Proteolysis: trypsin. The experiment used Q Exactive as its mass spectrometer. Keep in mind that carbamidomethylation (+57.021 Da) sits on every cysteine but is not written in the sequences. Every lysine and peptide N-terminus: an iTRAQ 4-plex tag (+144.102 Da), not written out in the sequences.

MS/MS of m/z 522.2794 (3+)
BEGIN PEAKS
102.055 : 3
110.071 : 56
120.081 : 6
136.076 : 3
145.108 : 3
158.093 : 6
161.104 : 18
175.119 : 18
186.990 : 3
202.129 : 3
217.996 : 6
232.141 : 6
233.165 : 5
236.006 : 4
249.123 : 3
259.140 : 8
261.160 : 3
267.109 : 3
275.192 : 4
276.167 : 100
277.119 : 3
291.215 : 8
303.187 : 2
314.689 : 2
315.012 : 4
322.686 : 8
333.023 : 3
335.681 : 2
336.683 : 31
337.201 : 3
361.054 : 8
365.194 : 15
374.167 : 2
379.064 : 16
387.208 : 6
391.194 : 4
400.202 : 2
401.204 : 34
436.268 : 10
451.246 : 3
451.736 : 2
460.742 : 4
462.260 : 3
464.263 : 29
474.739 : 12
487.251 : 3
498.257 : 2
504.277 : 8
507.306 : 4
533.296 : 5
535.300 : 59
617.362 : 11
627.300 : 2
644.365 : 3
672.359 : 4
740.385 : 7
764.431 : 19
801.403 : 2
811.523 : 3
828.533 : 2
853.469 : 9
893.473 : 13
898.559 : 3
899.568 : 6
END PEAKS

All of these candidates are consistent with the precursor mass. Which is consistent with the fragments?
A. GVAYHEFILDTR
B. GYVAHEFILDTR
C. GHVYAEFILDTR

GYVAHEFILDTR (B). Matches (b and y ions) = 14 for A, 16 for B and 13 for C.

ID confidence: near certain
Peak assignments:
102.055,immonium E
110.071,immonium H
120.081,immonium F
136.076,immonium Y
145.108,intact tag
158.093,y1-NH3
175.119,y1
202.129,b1
233.165,int FI-CO
249.123,int EF-CO
259.140,y2-NH3
261.160,int FI
267.109,int HE
276.167,y2
277.119,int EF
336.683,b5^2
337.201,a2
365.194,b2
374.167,y3-NH3
391.194,y3
401.204,b6^2
436.268,a3
464.263,b3
474.739,b7^2
487.251,y4-NH3
504.277,y4
507.306,a4
535.300,b4
617.362,y5
644.365,a5
672.359,b5
764.431,y6
801.403,b6
893.473,y7